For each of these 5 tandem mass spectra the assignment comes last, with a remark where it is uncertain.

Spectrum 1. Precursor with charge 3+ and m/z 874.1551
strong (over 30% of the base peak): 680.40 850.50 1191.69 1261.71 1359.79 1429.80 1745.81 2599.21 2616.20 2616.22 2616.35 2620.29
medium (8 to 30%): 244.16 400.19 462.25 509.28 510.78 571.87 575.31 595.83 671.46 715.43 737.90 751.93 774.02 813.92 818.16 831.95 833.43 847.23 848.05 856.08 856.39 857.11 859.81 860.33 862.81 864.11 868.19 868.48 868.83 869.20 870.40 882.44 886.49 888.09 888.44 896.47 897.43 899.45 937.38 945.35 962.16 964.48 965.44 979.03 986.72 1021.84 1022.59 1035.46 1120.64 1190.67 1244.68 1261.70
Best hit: LAK(cam)GPGGDVAPVAAPAPAATPAPTAAVPK
Certainty: very weak, 15%
Other candidates: (cam)-LAKGPGGDVAPVAAPAPAATPAPTAAVPK (very weak, 10%); LAKGPGGD(cam)VAPVAAPAPAATPAPTAAVPK (very weak, 5%)
Positional isomers that this scan does not fully resolve.
Fragment assignments for the leading candidate: 244.16 [y2]; 462.25 [b10^2+]; 509.28 [int PAPAAT]; 510.78 [b11^2+]; 595.83 [b13^2+]; 680.40 [y15^2+]; 868.48 [parent-17^3+]; 1190.67 [b13]; 1191.69 [y13]; 1244.68 [b14-17]; 1261.70 [b14]; 1359.79 [y15]; 1429.80 [b16]

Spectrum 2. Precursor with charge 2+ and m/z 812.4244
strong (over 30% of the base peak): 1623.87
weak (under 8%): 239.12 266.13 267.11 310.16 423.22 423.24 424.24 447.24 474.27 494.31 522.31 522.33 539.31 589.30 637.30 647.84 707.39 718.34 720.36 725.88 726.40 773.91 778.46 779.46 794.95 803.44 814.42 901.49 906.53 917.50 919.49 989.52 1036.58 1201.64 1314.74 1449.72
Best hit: ATHIVNAAKEDAVER
Certainty: strong, 90%
Share of listed intensity explained: 75%
Bonds covered: 8 of 14
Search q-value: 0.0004
Fragment assignments: 310.16 [b3]; 423.24 [b4]; 474.27 [y4]; 494.31 [a5]; 522.31 [b5]; 589.30 [y5]; 707.39 [b7]; 718.34 [y6]; 726.40 [y13^2+]; 803.44 [parent-18^2+]; 906.53 [b9]; 1201.64 [y11]; 1314.74 [y12]; 1623.87 [parent]

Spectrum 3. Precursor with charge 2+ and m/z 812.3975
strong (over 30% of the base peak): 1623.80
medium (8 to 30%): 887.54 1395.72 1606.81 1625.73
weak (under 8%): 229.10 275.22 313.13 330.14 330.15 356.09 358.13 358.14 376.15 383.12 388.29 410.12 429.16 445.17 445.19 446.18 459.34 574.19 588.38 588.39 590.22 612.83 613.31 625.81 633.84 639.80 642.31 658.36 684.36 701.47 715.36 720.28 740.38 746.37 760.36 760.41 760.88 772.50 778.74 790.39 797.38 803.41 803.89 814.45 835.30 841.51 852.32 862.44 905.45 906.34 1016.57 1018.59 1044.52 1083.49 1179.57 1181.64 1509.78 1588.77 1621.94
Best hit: (cam)-GNESYEDAIEALKK
Certainty: moderate, 70%
Fragment assignments: 229.10 [b2]; 330.14 [a3]; 358.13 [b3]; 388.29 [y3]; 445.17 [b4]; 459.34 [y4]; 588.38 [y5]; 590.22 [b5-18]; 633.84 [y11^2+]; 701.47 [y6]; 746.37 [y13-18^2+]; 772.50 [y7]; 803.41 [parent-18^2+]; 803.89 [parent-17^2+]; 852.32 [b7]; 887.54 [y8]; 906.34 [b8-17]; 1016.57 [y9]; 1395.72 [y12]; 1509.78 [y13]; 1623.80 [parent]

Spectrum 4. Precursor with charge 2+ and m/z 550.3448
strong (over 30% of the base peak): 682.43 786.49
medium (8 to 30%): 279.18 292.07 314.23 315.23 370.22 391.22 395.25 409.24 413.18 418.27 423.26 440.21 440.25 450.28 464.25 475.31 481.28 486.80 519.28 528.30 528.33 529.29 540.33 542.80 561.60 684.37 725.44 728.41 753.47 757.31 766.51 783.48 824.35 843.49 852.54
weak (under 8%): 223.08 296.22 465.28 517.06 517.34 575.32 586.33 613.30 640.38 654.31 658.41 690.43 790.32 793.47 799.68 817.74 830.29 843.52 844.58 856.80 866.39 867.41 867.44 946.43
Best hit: KK(cam)PATVAVTK
Certainty: weak, 45%
Other candidates: K(cam)KPATVAVTK (very weak, 15%)
Positional isomers that this scan does not fully resolve.
Fragment assignments for the leading candidate: 314.23 [b2]; 418.27 [y4]; 465.28 [b4-17]; 517.34 [y5]; 682.43 [b6]; 753.47 [b7]; 786.49 [y8]; 852.54 [b8]

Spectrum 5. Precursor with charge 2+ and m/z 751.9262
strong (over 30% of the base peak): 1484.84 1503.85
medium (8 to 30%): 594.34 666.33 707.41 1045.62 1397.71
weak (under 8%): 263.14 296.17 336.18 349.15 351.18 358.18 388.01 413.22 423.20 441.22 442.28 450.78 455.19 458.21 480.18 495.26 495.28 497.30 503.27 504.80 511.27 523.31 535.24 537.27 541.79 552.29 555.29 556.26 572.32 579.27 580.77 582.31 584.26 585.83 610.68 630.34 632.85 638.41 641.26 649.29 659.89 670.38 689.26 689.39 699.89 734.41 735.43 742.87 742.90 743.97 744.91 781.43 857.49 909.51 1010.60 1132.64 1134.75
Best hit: (cam)-QGKSPQLLVYNAK
Certainty: weak, 50%
Other candidates: QGK(cam)SPQLLVYNAK (very weak, 10%)
Positional isomers that this scan does not fully resolve.
Fragment assignments for the leading candidate: 441.22 [b4-17]; 495.26 [y4]; 504.80 [b9^2+]; 523.31 [y9^2+]; 537.27 [b5-18]; 555.29 [b5]; 594.34 [y5]; 666.33 [b6-17]; 707.41 [y6]; 909.51 [b8]; 1045.62 [y9]; 1132.64 [y10]

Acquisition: Source organism: Arabidopsis thaliana. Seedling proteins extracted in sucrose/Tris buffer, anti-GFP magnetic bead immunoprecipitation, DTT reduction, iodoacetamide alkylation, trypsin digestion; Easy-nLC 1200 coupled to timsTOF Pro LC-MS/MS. Conditions of this sample: material: seedlings; time: 10 days; extract: anti-GFP immunoprecipitation. Digest: trypsin. Peptides were fragmented with CID and the spectra were recorded on timsTOF Pro.